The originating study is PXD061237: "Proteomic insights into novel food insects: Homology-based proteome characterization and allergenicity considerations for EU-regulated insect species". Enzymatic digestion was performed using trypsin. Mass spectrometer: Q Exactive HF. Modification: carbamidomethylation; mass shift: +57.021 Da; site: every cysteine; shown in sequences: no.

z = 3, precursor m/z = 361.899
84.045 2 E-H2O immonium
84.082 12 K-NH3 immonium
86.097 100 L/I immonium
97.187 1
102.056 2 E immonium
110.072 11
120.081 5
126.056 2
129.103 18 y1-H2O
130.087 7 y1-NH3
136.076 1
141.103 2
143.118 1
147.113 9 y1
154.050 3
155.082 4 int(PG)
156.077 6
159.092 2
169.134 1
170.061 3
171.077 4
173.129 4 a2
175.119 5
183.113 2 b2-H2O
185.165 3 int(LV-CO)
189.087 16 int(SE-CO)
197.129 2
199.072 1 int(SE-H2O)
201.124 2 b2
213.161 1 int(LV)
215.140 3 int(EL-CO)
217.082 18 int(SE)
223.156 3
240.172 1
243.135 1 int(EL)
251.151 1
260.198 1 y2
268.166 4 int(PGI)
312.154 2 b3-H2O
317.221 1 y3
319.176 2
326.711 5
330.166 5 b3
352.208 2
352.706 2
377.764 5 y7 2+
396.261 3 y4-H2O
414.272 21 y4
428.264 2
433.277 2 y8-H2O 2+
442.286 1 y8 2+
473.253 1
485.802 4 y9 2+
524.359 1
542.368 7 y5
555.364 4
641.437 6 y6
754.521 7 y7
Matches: {"ISELVKPGIK": "secure"}
Molecular formula: C50H90N12O14; Intensity explained: 79%; Backbone bonds with an ion: 9 of 9; Source protein: Phosphotransferase (C0KJJ7); Stretches of unproven order: none